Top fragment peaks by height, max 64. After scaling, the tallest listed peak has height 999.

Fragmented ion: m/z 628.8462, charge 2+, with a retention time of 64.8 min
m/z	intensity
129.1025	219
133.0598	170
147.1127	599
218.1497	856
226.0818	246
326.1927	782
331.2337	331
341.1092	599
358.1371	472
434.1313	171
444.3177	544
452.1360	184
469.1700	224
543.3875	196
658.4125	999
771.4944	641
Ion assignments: y1-H2O at 129.1025 | y1 at 147.1127 | y2 at 218.1497 | b2-NH3 at 226.0818 | y3 at 331.2337 | b3-NH3 at 341.1092 | b3 at 358.1371 | y4 at 444.3177 | b4-NH3 at 469.1700 | y5 at 543.3875 | y6 at 658.4125 | y7 at 771.4944
Likeliest peptide: QNDQIDVLLAK (secure)
Precursor error: +0.5 ppm | Intensity explained: 82% | Bonds covered: 8 of 10 | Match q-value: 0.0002 | Taxon: Escherichia coli | Neutral mass: 1255.678 Da | Order not fixed by the main ion series: Q1-D3

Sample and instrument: The sample was sourced from Escherichia coli. Recorded for this sample: run type: fraction series; material: cells; pool: peptides of all growth temperatures (37°C and 42°C); extract: high pH reversed-phase peptide fraction. Protease used: trypsin. Instrument of acquisition: Q Exactive.